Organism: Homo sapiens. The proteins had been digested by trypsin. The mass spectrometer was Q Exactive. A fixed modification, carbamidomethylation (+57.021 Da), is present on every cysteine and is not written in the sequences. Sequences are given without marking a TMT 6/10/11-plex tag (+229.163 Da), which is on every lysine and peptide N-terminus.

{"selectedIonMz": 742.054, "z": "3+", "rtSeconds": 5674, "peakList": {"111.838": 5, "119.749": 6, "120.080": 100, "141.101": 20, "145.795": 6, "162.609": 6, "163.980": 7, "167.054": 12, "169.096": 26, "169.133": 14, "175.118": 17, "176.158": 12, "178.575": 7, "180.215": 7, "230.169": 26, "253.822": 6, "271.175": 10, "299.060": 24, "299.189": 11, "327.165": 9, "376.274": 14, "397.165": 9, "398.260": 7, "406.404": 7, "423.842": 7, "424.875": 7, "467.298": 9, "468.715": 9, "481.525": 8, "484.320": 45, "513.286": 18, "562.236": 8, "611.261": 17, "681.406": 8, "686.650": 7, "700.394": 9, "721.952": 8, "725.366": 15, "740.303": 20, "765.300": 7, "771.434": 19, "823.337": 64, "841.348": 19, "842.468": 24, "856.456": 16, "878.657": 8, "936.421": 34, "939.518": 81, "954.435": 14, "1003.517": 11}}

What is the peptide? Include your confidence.
S(+79.97)VDETLFALPAASEPVIR
Est. probability: 99%

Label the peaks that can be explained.
120.080 (imm(F)), 141.101 (int. PA-CO), 169.096 (int. PA), 175.118 (y1+), 230.169 (whole tag), 271.175 (y2-NH3+), 327.165 (int. PAAS), 397.165 (b1+), 398.260 (b2-H3PO4+), 467.298 (y4-NH3+), 484.320 (y4+), 513.286 (b3-H3PO4+), 611.261 (b3+), 700.394 (y6+), 740.303 (b4+), 771.434 (y7+), 823.337 (b5-H2O+), 841.348 (b5+), 842.468 (y8+), 856.456 (b6-H3PO4+), 936.421 (b6-H2O+), 939.518 (y9+), 954.435 (b6+), 1003.517 (b7-H3PO4+)

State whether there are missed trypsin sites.
Zero missed sites.